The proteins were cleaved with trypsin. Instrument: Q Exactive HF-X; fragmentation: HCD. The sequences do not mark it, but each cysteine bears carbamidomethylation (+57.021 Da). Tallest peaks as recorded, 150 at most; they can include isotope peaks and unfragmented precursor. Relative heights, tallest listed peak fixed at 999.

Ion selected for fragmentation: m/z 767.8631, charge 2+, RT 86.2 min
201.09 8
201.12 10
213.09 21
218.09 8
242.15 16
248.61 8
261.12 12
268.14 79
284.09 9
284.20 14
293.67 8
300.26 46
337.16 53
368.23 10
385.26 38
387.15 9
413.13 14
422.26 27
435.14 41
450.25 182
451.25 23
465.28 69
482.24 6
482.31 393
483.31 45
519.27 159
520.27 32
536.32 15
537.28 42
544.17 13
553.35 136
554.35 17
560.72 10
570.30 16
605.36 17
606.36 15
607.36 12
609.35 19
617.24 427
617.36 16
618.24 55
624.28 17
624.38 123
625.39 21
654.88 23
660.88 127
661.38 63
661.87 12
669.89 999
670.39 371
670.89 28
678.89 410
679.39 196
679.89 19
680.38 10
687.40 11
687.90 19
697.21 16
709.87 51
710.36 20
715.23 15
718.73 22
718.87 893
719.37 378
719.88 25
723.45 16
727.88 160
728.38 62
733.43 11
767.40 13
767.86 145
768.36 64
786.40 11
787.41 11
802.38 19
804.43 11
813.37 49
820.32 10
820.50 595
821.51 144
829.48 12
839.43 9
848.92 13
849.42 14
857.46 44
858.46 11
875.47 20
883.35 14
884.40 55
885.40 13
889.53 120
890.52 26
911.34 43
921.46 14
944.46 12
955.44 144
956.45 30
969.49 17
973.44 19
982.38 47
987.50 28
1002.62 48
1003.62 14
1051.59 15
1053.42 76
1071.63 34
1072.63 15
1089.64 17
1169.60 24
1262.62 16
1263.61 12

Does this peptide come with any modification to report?
Yes. Modification entry: cyclisation to pyroglutamate on the N-terminus, phosphorylation on S3 and phosphorylation on S5.

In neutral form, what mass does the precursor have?
A neutral mass of 1533.712 Da follows from (m/z − 1.00728) × 2.

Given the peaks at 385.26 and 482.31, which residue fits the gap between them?
Between the peaks lies a gap of 97.05, matching proline (P), for which the residue mass is 97.05.

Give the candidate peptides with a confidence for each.
(pyro)-QRS(ph)LS(ph)PVAAPPLR
ID confidence: high, 99%

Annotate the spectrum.
y3 385.26
y4 482.31
y5 553.35
y6 624.38
y7 723.45
y8 820.50
y9 987.50
b2 268.14
b3 435.14
b5 715.23
b7 911.34
b8 982.38
b9 1053.42
y3-NH3 368.23
y4-NH3 465.28
y5-NH3 536.32
y9-H3PO4 889.53
y9-H2O 969.49
y11-H3PO4 1169.60
b3-H3PO4 337.16
b4-H3PO4 450.25
b5-H3PO4 617.24
b5-H2O 697.21
b7-H3PO4 813.37
b8-H3PO4 884.40
b9-H3PO4 955.44
b12-H3PO4 1262.62
a7 883.35
p-H3PO4++ 718.87
p++ 767.86
int VAA 242.15
b4-H3PO4 M+1 451.25
y4 M+1 483.31
y5 M+1 554.35
b5-H3PO4 M+1 618.24
y6 M+1 625.39
p-H3PO4++ M+1 719.37
p-H3PO4++ M+2 719.88
y8 M+1 821.51
b8-H3PO4 M+1 885.40
y9-H3PO4 M+1 890.52
b9-H3PO4 M+1 956.45

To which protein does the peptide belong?
Putative RNA-binding protein 15B (RBM15B, Q8NDT2), residues 263 to 275.

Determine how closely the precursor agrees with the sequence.
The deviation from the calculated m/z of 767.8626 is +0.7 ppm.